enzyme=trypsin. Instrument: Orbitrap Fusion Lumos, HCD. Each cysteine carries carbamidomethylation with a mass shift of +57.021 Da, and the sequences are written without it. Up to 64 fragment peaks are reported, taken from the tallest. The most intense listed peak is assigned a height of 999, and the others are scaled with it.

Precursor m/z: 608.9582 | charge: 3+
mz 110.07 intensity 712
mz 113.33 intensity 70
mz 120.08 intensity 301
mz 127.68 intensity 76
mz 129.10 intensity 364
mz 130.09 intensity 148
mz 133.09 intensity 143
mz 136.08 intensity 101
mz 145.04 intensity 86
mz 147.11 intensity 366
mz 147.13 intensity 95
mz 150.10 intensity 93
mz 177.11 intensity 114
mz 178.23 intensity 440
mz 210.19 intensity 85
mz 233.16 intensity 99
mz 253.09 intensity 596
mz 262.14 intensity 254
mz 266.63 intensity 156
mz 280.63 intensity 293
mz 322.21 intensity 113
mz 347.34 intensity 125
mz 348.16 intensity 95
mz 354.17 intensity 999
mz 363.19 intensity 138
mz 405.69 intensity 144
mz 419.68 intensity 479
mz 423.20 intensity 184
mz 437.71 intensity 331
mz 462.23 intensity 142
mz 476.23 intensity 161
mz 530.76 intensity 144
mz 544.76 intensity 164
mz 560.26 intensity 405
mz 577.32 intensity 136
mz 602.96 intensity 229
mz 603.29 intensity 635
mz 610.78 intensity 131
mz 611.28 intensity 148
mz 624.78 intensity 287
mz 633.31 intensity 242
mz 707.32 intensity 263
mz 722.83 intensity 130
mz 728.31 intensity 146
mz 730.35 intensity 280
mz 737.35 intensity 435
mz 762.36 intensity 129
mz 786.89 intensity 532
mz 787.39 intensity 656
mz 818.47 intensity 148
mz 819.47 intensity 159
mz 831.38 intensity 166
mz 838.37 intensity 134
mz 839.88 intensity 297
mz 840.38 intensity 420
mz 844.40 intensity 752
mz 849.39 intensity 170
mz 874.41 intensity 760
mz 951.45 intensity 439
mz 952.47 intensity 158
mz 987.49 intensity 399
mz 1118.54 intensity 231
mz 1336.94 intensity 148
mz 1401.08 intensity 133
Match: HDLGHFMLHCLTTDK
Confidence: almost certain
Not ruled out: none in contention
Molecular formula: C79H121N23O23S2
Monoisotopic mass: 1823.8447 Da
Cleavages seen: 13 of 14
Order taken from the database: L11-T12
What each peak is: y1 +K 147.11 | y2 +D 262.14 | y3 +T 363.19 | y5 +LT 577.32 | y6 +C 737.35 | y7 +H 874.41 | y7^2 437.71 | y8 +L 987.49 | y9 +M 1118.54 | y10^2 +F 633.31 | y12^2 +GH 730.35 | y13^2 +L 786.89 | y14^2 +D 844.40 | b2 +HD 253.09 | b4 +LG 423.20 | b5 +H 560.26 | b5^2 280.63 | b6 +F 707.32 | b6^2 354.17 | b7 +M 838.37 | b7^2 419.68 | b8 +L 951.45 | b8^2 476.23 | b9^2 +H 544.76 | b10^2 +C 624.78 | b14^2 839.88 | y1-H2O 129.10 | y1-NH3 130.09 | b3-H2O 348.16 | b12-H2O^2 722.83 | prec-H2O^3 602.96 | prec-NH3^3 603.29 | imm(H) 110.07 | imm(F) 120.08 | y13^2 iso1 787.39 | b14^2 iso1 840.38